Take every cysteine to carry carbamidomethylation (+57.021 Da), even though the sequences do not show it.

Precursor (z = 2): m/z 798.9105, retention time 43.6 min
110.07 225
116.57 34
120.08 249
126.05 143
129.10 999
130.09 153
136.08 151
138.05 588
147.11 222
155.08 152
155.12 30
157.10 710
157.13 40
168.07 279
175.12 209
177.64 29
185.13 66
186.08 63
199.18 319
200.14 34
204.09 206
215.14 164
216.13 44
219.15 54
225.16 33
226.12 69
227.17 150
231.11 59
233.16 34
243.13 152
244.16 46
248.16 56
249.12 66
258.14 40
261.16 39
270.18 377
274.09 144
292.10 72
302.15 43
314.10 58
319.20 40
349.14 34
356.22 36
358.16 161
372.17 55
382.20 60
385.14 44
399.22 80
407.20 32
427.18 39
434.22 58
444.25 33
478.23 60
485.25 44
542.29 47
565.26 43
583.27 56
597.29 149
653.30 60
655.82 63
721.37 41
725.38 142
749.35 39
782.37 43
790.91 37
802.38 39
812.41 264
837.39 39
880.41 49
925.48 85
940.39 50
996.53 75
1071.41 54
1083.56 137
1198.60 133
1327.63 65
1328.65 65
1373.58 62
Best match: (+43.01)-LLEDSALSKYDATK (99%)
Elemental formula: C69H113N17O26
Calculated mass: 1595.8043 Da
Cleavages seen: 13 of 13
Organism: Homo sapiens
Precursor neutral mass: 1595.806 Da
Fragment annotation:
129.10	a1
130.09	y1-NH3
136.08	imm Y
147.11	y1
157.10	b1
157.13	int. AL-CO
185.13	int. AL
215.14	int. LE-CO
216.13	int. SK
243.13	int. LE
248.16	y2
270.18	b2
319.20	y3
358.16	int. LED
399.22	b3
434.22	y4
478.23	int. KYDA
542.29	y10²⁺
583.27	b5-H2O
597.29	y5
655.82	y12-NH3²⁺
725.38	y6
812.41	y7
925.48	y8
996.53	y9
1083.56	y10
1198.60	y11
1327.63	y12

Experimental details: Organism(s): Homo sapiens. Conditions of this sample: material: lung tissue; clinical group: lung squamous cell carcinoma tumor; method: label-free LC-MS/MS, Q Exactive, basic reversed-phase fractionation; fraction: bRPLC fraction 03. The proteins underwent trypsin digestion. Fragmentation type: HCD.